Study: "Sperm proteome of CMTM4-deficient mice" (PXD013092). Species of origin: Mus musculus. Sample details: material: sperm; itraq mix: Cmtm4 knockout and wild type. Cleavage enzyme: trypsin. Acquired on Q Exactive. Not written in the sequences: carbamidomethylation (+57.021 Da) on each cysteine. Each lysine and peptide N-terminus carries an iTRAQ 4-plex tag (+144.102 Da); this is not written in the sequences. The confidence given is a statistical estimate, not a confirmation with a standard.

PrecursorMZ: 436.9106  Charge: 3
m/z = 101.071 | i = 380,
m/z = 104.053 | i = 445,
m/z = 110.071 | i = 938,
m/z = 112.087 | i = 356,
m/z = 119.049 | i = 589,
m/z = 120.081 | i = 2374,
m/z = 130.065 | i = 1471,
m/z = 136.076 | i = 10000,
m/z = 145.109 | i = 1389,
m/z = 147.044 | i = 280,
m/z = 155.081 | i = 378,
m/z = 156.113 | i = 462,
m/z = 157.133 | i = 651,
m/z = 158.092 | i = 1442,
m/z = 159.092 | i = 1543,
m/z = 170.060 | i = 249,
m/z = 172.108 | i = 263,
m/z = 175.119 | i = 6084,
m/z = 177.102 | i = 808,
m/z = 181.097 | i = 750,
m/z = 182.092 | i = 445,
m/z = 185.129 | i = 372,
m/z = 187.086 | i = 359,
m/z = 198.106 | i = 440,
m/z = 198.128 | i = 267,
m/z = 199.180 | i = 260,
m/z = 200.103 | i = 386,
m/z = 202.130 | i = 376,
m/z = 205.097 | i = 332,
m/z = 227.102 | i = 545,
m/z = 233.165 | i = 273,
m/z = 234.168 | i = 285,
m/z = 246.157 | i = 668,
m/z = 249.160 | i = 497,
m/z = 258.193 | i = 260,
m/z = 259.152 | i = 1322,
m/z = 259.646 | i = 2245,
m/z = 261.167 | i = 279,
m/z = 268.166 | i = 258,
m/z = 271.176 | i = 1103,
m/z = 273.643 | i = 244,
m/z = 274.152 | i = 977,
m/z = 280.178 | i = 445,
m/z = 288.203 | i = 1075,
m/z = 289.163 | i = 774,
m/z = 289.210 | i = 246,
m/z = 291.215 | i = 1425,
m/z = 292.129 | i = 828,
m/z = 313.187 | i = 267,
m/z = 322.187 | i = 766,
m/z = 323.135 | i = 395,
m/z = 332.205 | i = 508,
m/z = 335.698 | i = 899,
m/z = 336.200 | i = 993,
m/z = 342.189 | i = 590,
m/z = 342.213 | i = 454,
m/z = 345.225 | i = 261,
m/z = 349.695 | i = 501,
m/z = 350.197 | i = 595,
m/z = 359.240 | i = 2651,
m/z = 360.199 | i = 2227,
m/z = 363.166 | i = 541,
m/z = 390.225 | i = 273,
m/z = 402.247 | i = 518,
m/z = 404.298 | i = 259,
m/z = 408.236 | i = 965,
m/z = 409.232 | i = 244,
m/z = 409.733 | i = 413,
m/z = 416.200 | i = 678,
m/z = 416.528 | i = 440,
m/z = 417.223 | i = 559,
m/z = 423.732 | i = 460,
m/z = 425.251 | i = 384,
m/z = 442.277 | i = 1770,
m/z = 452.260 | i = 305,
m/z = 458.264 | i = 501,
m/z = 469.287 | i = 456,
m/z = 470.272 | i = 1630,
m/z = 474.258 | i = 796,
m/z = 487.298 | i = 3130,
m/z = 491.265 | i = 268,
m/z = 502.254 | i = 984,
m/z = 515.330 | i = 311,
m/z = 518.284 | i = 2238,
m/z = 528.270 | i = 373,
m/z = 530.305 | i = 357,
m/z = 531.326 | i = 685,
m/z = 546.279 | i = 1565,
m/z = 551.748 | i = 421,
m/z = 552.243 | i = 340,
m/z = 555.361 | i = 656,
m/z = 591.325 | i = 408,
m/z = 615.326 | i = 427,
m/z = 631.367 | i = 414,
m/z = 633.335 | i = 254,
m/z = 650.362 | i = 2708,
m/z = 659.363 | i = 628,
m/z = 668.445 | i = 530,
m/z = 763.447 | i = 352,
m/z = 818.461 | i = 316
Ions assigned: {"175.119": "y1 +R", "288.203": "y2 +L", "359.240": "y3 +A", "487.298": "y4 +Q", "650.362": "y5 +Y", "763.447": "y6 +L", "259.152": "b1 +N", "360.199": "b2 +T", "546.279": "b3 +W", "659.363": "b4 +L", "158.092": "y1-NH3", "271.176": "y2-NH3", "342.213": "y3-NH3", "469.287": "y4-H2O", "470.272": "y4-NH3", "633.335": "y5-NH3", "342.189": "b2-H2O", "528.270": "b3-H2O", "332.205": "a2", "518.284": "a3", "631.367": "a4", "157.133": "internal-AL-CO", "172.108": "internal-QA-CO", "185.129": "internal-AL", "200.103": "internal-QA", "292.129": "internal-YQ", "313.187": "internal-QAL", "363.166": "internal-YQA", "101.071": "imm. Q", "112.087": "imm. R-NH3", "136.076": "imm. Y", "159.092": "imm. W", "145.109": "whole tag"}
Putative IDs:
1) NTWLYQALR	secure
Theoretical neutral mass: 1307.7108 Da | Mass error: -0.6 ppm | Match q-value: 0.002 | From protein: C-terminal-binding protein 2 (Ctbp2, P56546) | Species: Mus musculus | Measured neutral mass: 1307.710 Da